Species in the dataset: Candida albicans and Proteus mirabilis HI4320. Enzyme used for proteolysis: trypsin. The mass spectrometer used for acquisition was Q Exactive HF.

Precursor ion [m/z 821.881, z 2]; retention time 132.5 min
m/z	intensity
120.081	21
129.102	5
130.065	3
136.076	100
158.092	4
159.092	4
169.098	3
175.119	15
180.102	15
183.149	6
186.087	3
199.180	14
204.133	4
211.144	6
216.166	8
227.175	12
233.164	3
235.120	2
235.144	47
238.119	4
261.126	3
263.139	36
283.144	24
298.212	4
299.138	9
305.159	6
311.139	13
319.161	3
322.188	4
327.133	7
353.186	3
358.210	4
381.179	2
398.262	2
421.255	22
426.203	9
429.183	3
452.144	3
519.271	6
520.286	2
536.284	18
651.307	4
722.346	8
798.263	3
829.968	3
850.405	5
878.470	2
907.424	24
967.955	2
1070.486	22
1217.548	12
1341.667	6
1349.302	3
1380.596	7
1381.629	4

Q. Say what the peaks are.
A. 175.12 (y1); 322.19 (y2); 421.26 (y3); 536.28 (y4); 651.31 (y5); 722.35 (y6); 850.41 (y7); 907.42 (y8); 1070.49 (y9); 1217.55 (y10); 263.14 (b2); 426.20 (b3); 158.09 (y1-NH3); 305.16 (y2-NH3); 235.14 (a2); 186.09 (internal GQ); 283.14 (internal YF-CO); 299.14 (internal YY-CO); 311.14 (internal YF); 327.13 (internal YY); 120.08 (Imm-F); 136.08 (Imm-Y)

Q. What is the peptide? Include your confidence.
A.
- VYYFYGQADDVFR - 99%

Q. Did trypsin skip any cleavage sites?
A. No missed cleavages.

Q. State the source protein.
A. Exported protein (PMI1017, B4ETI9, Proteus mirabilis), residues 232 to 244.